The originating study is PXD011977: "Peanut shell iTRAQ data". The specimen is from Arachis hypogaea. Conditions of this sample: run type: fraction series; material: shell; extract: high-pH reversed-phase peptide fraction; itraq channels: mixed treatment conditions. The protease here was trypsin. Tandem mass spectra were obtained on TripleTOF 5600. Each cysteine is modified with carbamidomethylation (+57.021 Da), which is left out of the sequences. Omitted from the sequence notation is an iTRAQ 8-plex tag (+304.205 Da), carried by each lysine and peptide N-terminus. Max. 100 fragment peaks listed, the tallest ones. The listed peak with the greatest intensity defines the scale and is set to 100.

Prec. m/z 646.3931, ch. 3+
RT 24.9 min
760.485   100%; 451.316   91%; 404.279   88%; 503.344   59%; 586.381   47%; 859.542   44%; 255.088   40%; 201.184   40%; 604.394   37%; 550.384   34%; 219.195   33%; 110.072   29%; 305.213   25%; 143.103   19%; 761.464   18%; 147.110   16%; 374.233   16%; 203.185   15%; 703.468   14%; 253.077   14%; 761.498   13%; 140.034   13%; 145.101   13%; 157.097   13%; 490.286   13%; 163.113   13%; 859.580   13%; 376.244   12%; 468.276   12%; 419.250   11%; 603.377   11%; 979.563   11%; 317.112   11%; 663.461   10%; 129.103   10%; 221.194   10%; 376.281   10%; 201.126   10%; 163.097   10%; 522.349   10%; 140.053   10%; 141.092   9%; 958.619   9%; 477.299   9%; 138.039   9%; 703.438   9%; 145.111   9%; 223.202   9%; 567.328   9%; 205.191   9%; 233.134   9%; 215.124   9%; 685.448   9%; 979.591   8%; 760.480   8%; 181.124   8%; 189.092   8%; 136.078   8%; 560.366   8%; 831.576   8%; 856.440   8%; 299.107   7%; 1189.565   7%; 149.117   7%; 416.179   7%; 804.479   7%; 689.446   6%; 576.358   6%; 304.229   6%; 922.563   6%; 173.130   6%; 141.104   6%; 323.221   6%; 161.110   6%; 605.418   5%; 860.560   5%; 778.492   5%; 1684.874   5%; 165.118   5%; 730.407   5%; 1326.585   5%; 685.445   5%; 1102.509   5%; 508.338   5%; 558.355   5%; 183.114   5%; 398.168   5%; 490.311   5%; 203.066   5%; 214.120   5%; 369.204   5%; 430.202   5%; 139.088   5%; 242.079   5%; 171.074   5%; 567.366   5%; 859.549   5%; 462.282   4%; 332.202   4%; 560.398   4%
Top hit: VVTVGVVGGSDLVK - 0.99
Chemical formula: C73[13C]14H153N21[15N]2O25 | Calculated monoisotopic mass: 1936.1818 Da | Bond coverage: 11 of 13 | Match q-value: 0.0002 | Order not fixed by the main ion series: G8-S10
What each peak is: [(129.103, "int(VG-CO)"), (157.097, "int(VG)"), (203.066, "int(SD)"), (305.213, "whole tag"), (376.281, "a1"), (404.279, "b1"), (451.316, "y1"), (490.286, "y7^2+"), (503.344, "b2"), (550.384, "y2"), (586.381, "b3-H2O"), (604.394, "b3"), (663.461, "y3"), (685.448, "b4-H2O"), (703.468, "b4"), (760.485, "b5"), (761.464, "y4-NH3"), (778.492, "y4"), (859.549, "b6"), (958.619, "b7"), (979.563, "y7")]